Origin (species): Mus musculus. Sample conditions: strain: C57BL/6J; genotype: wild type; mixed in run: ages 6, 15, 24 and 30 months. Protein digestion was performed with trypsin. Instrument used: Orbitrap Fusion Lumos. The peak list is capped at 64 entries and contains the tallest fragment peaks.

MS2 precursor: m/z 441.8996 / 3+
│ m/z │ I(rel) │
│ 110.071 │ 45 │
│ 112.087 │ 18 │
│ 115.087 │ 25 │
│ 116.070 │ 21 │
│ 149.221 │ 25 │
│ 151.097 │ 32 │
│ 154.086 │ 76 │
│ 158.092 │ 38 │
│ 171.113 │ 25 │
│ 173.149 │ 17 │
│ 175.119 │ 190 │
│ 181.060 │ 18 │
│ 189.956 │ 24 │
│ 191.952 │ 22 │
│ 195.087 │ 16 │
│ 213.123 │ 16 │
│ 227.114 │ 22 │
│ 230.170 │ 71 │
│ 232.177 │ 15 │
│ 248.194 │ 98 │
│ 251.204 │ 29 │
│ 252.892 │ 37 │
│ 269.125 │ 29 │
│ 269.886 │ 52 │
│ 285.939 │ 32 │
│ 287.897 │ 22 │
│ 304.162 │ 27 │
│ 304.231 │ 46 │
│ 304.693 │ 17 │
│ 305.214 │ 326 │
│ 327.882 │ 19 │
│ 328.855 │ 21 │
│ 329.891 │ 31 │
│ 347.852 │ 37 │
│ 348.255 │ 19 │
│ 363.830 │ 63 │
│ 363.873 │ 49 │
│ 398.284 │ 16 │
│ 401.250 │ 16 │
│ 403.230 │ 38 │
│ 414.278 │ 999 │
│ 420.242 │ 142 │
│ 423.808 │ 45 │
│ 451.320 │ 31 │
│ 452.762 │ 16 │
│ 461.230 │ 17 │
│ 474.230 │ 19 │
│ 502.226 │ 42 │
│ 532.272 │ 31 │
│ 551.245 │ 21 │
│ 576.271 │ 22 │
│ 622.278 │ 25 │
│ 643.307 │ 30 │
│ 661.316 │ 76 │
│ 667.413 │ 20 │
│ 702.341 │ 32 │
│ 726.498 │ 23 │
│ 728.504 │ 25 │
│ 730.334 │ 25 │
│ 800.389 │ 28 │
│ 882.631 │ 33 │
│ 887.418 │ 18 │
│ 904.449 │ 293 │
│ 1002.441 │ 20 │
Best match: (tmtpro)-DSREEVER (99%)
Molecular formula: C47[13C]7H91N15[15N]2O21; Intensity explained: 35%; Backbone bonds with an ion: 6 of 7; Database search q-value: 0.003; Source protein: Guanine nucleotide-binding protein-like 1 (Gnl1, P36916); Residues: 88-95; Organism: Mus musculus
What each peak is: 305.214 is tag ion, 904.449 is y7, 175.119 is y1, 420.242 is b1, 661.316 is y5, 502.226 is internal-SREE, 158.092 is y1-NH3, 403.230 is y3, 532.272 is y4, 643.307 is y5-H2O, 800.389 is y6-NH3, 304.162 is y2, 112.087 is immonium R-NH3, 887.418 is y7-NH3, 461.230 is b5++